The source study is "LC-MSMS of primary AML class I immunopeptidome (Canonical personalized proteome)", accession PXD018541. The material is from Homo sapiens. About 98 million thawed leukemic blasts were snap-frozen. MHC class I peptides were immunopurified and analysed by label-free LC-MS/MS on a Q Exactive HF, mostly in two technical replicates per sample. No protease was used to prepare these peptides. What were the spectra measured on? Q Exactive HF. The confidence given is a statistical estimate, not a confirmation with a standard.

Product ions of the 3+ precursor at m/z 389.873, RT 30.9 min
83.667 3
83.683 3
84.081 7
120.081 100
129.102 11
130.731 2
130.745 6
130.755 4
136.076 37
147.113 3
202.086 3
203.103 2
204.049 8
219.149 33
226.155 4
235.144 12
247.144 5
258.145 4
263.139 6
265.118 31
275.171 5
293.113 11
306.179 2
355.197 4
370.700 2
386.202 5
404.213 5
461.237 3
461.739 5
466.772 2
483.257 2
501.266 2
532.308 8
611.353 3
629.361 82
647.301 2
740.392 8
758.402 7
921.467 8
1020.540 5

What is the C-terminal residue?
Lysine (K)

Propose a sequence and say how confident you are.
{"FVYEPKEQK": "firm, 99%"}

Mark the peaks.
- immonium K-17, 84.08
- immonium F, 120.08
- y1-18, 129.10
- immonium Y, 136.08
- y1, 147.11
- a2, 219.15
- internal-PK, 226.16
- internal-VY-28, 235.14
- b2, 247.14
- y2-17, 258.15
- internal-VY, 263.14
- internal-YE-28, 265.12
- y2, 275.17
- internal-YE, 293.11
- y5-18^2, 306.18
- internal-EPK, 355.20
- y6-18^2, 370.70
- y3-18, 386.20
- y3, 404.21
- y7^2, 461.24
- internal-PKEQ, 483.26
- y4, 532.31
- y5-18, 611.35
- y5, 629.36
- y6-18, 740.39
- y6, 758.40
- y7, 921.47
- y8, 1020.54

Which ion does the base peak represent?
m/z 120.081 = immonium F; the immonium ion of phenylalanine.

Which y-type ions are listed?
y1, y2, y3, y4, y5, y6, y7 and y8.